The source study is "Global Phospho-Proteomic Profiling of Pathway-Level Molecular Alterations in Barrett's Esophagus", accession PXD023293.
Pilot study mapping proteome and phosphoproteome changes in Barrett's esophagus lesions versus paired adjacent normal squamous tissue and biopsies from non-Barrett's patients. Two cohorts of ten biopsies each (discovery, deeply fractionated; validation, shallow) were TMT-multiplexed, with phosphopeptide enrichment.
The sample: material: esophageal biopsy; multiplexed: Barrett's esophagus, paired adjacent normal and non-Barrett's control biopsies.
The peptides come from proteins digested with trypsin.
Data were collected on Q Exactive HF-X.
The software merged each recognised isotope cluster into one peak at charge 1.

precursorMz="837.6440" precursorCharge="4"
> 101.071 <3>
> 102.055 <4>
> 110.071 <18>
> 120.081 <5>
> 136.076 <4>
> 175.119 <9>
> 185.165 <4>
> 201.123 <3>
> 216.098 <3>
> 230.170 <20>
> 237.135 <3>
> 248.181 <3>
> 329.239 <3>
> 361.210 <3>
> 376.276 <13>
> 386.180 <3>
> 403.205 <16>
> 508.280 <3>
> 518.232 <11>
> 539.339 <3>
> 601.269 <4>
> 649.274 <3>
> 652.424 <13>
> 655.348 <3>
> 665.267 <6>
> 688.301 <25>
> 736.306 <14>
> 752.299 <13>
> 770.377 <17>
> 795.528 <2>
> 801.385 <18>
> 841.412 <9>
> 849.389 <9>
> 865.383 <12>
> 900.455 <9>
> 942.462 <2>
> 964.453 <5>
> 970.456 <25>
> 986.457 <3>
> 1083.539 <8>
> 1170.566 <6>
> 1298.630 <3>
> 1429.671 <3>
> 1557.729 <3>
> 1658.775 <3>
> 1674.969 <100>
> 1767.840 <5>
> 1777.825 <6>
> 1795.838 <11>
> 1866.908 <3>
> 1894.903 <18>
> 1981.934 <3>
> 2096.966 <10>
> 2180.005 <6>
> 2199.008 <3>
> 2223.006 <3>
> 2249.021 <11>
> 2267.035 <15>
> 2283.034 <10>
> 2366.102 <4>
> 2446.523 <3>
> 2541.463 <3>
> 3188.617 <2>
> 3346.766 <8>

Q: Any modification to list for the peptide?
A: Yes, the peptide has a TMT 6/10/11-plex tag on the N-terminus and oxidation on M23.

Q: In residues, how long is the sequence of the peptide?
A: The peptide has 27 residues.

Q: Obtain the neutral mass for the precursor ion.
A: Take the m/z, subtract 1.00728, multiply what remains by 4, and you get 3346.547 Da.

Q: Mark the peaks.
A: 175.119 y1 +R | 403.205 y3 +NN | 518.232 y4 +D | 665.267 y5 +M[Oxidation] | 752.299 y6 +S | 865.383 y7 +L | 964.453 y8 +V | 361.210 b1 +[TMT6plex]-M | 508.280 b2 +F | 655.348 b3 +F | 770.377 b4 +D | 841.412 b5 +A | 970.456 b6 +E | 1083.539 b7 +L | 1170.566 b8 +S | 1298.630 b9 +Q | 1429.671 b10 +M | 1557.729 b11 +Q | 1658.775 b12 +T | 1795.838 b13 +H | 1894.903 b14 +V | 1981.934 b15 +S | 2096.966 b16 +D | 386.180 y3-NH3 | 601.269 y5-CH4SO | 688.301 y6-CH4SO | 801.385 y7-CH4SO | 900.455 y8-CH4SO | 1777.825 b13-H2O | 2180.005 b17-H2O | 2267.035 b18-H2O | 2366.102 b19-H2O | 942.462 a6 | 1767.840 a13 | 1866.908 a14 | 201.123 internal LS | 216.098 internal SQ | 237.135 internal HV | 101.071 immonium Q | 102.055 immonium E | 110.071 immonium H | 120.081 immonium F | 230.170 intact tag

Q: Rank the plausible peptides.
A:
* [TMT6plex]-MFFDAELSQMQTHVSDTSVVLSM[Oxidation]DNNR 99%